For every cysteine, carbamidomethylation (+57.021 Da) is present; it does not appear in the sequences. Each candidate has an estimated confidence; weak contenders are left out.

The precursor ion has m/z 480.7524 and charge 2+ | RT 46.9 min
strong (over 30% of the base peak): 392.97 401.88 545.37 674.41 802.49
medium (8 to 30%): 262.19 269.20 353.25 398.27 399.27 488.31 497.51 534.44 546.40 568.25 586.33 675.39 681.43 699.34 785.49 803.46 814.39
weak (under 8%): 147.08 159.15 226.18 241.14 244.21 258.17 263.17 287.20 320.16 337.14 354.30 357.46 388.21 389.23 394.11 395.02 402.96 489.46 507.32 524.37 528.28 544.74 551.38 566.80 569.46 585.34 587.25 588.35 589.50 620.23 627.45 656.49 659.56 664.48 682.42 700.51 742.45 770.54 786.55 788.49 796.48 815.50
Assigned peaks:
147.08,y1 +K
262.19,y2 +D
488.31,y4 +LL
545.37,y5 +G
674.41,y6 +E
802.49,y7 +Q
401.88,y7^2
159.15,b2 +GT
287.20,b3 +Q
586.33,b6 +EGL
699.34,b7 +L
814.39,b8 +D
244.21,y2-H2O
656.49,y6-H2O
785.49,y7-NH3
392.97,y7-H2O^2
269.20,b3-H2O
398.27,b4-H2O
399.27,b4-NH3
568.25,b6-H2O
681.43,b7-H2O
796.48,b8-H2O
388.21,a4
546.40,y5 iso1
587.25,b6 iso1
675.39,y6 iso1
700.51,b7 iso1
786.55,y7-NH3 iso1
803.46,y7 iso1
815.50,b8 iso1
Candidate sequences:
- GTQEGLLDK, 0.99
Modifications: none
Theoretical neutral mass: 959.4924 Da
Bond coverage: 7 of 8
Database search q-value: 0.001
Measured neutral mass: 959.490 Da

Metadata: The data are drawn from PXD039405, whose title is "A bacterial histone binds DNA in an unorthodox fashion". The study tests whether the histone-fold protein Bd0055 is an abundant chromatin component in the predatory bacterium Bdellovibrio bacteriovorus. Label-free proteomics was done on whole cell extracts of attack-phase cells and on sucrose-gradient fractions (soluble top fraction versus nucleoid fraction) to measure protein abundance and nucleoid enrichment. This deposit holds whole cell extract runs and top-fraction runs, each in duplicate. The sample: organism: Bdellovibrio bacteriovorus; material: cells; extract: sucrose gradient top fraction (soluble cytosolic proteins); method: LTQ Orbitrap Velos, CID, 120 min stepped gradient. The enzyme used for digestion was trypsin. The experiment used CID for fragmentation. Low-resolution MS/MS; allow 0.5 m/z on fragment masses.